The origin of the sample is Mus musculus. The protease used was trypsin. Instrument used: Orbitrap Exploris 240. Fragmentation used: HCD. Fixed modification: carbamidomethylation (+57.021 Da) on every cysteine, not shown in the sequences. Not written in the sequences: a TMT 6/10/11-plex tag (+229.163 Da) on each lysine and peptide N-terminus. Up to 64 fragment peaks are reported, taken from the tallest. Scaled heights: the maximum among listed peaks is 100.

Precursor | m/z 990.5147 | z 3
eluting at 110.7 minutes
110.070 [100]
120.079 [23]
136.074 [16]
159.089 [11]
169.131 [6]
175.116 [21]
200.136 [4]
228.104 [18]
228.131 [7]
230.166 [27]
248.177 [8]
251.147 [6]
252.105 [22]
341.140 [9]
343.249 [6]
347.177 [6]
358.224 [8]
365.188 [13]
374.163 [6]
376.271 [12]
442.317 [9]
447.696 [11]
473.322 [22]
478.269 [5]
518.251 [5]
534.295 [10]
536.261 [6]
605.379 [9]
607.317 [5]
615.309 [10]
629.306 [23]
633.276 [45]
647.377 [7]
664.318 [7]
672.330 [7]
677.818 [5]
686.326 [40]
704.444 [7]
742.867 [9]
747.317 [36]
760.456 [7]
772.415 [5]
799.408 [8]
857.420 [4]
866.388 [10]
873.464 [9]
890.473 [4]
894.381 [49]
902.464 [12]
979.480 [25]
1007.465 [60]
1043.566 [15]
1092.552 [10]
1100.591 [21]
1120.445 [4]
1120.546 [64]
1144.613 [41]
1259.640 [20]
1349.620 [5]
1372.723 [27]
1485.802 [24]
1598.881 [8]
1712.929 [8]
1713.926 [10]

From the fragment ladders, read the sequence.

Precursor at m/z 990.5147 and 3+, hence neutral mass 2968.522 Da.

The y-ion series, read from the C-terminus, with a start of 19.018 (water plus a proton):
y1 175.116: +156.098 = R
y(n) 772.415: +597.299 = a stretch that the mass alone does not identify
y(n) 873.464: +101.049 = T
y(n) 1043.566: +170.102 = a gap (could be A + V, or G + L/I, in either order)
y(n) 1144.613: +101.047 = T
y(n) 1259.640: +115.027 = D
y(n) 1372.723: +113.083 = L/I
y(n) 1485.802: +113.079 = L/I
y(n) 1598.881: +113.079 = L/I
y(n) 1712.929: +114.048 = N
Delta (MH+ - last y): 1256.60 = a stretch that the mass alone does not identify

b series read N-terminus first; origin at a proton (1.007):
b1 358.224: +357.217 = Q with the terminal +229.16
b2 518.251: +160.027 = C(+57.02)
b3 633.276: +115.025 = a gap consistent with D
b4 747.317: +114.041 = N
b5 894.381: +147.064 = F
b6 1007.465: +113.084 = L/I
b7 1120.546: +113.081 = L/I

Across the two ladders, b 1120.546 to the complement of y 1712.929: 137.06 = H

Sequence with mass gaps: QC<gap 115.025>NFLLHNLLLDT<gap 170.102>T<gap 597.299>R. Any L could be I.

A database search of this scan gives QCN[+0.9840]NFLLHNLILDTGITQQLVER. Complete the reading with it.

115.025: N[+0.9840], 115.027 by calculation
170.102: GI, 170.106 by calculation
597.299: QQLVE, 597.312 by calculation
The whole peptide comes to 2968.564 Da, against 2968.522 measured.

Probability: 98%
Ion assignments: 110.070: imm H, 120.079: imm F, 175.116: y1, 200.136: NL-28 internal, 228.131: NL internal, 230.166: intact tag, 251.147: LH internal, 252.105: HN internal, 358.224: b1, 365.188: LHN internal, 478.269: LLHN internal, 518.251: b2, 629.306: b8^2, 633.276: b3, 677.818: b9-17^2, 686.326: b9^2, 742.867: b10^2, 747.317: b4, 772.415: y6, 799.408: b11^2, 866.388: a5, 873.464: y7, 894.381: b5, 1007.465: b6, 1043.566: y9, 1092.552: a7, 1120.546: b7, 1144.613: y10, 1259.640: y11, 1372.723: y12, 1485.802: y13, 1598.881: y14, 1712.929: y15, 1713.926: y15 13C